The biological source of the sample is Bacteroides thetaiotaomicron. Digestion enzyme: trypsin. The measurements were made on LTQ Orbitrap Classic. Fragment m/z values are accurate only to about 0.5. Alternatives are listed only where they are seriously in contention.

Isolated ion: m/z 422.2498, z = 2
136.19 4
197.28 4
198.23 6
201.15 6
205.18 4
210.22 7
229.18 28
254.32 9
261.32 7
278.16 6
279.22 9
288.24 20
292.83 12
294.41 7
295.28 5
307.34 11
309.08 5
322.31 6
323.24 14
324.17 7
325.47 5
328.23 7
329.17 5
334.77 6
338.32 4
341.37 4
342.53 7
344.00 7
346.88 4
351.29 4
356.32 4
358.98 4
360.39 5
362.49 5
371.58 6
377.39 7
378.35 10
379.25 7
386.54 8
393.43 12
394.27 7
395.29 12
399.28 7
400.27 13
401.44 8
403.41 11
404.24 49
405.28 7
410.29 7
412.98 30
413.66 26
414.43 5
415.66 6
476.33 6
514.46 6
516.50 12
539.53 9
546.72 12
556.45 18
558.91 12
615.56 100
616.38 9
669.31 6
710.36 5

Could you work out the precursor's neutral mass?
First m/z − 1.00728, then × 2: 842.485 Da.

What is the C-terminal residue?
Arginine, written R.

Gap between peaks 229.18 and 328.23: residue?
For a gap of 99.05, the match is valine (V), with residue mass 99.07.

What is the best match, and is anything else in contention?
VEVIDIR - 85%; else DLVEVIR - 10%

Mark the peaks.
229.18 -> b2, 288.24 -> y2, 328.23 -> b3, 403.41 -> y3, 413.66 -> prec-H2O++, 516.50 -> y4, 556.45 -> b5, 615.56 -> y5, 616.38 -> y5 isotope

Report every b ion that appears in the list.
b2, b3 and b5.

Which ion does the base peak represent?
The signal at m/z 615.56 corresponds to y5, namely the last 5 residues (VIDIR), charge 1+.

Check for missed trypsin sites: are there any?
No, none.